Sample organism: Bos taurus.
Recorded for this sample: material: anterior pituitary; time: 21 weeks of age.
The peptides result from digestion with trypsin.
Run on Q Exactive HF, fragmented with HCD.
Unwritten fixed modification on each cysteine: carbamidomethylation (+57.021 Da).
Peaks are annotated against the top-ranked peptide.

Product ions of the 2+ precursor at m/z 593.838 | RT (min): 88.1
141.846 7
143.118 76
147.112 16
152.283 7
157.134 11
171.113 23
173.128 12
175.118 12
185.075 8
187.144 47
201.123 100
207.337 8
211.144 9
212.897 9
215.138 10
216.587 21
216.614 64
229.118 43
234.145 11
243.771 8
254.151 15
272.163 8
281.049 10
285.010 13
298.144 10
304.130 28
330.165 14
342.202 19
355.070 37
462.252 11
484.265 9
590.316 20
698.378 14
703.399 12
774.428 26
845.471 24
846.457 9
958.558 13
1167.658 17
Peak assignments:
m/z 147.112: y1
m/z 201.123: a2
m/z 229.118: b2
m/z 234.145: y2
m/z 342.202: b3
m/z 462.252: y4
m/z 590.316: y6
m/z 703.399: y7
m/z 774.428: y8
m/z 845.471: y9
m/z 958.558: y10
Assignment: DILAAIGADLSK
Certainty: 0.99
Next best: none close
Chemical formula: C52H91N13O18; Calculated mass: 1185.6605 Da; Intensity explained: 36%; Protein match: Aldehyde dehydrogenase (ALDH3A2, A0A3Q1LV44)